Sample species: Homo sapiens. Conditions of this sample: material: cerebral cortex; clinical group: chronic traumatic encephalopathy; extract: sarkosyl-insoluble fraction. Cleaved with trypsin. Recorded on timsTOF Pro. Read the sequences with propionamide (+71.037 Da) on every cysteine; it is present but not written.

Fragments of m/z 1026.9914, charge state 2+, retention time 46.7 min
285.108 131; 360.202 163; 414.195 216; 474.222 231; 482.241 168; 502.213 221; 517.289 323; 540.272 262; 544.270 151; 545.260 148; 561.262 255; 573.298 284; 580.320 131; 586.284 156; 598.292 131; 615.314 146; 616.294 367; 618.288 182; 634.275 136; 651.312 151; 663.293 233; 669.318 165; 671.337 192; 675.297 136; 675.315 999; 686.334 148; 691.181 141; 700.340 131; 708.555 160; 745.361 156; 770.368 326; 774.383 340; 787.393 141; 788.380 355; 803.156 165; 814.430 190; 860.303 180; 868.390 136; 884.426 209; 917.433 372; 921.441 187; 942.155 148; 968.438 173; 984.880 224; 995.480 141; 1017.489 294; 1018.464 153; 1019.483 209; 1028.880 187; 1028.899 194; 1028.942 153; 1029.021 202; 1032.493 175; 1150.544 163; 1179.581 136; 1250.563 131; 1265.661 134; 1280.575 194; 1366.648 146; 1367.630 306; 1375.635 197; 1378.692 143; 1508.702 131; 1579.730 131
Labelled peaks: 360.202 -> y4 | 618.288 -> y8 | 675.315 -> y9 +G | 774.383 -> y10 +V | 1366.648 -> y15 | 1508.702 -> y17 +AA | 1579.730 -> y18 +A | 544.270 -> b6 | 615.314 -> b7 +A | 686.334 -> b8 +A | 787.393 -> b9 +T | 1150.544 -> b12 +FSE | 884.426 -> y11-H2O | 598.292 -> b7-NH3 | 669.318 -> b8-NH3 | 770.368 -> b9-NH3 | 917.433 -> b10-NH3 | 1017.489 -> precursor-H2O++ | 414.195 -> EQVG internal
Candidate: QTTAAAAATFSEQVGGGSGGAGR isolated at M+1 0.70; Q[+0.9840]TTAAAAATFSEQVGGGSGGAGR 0.20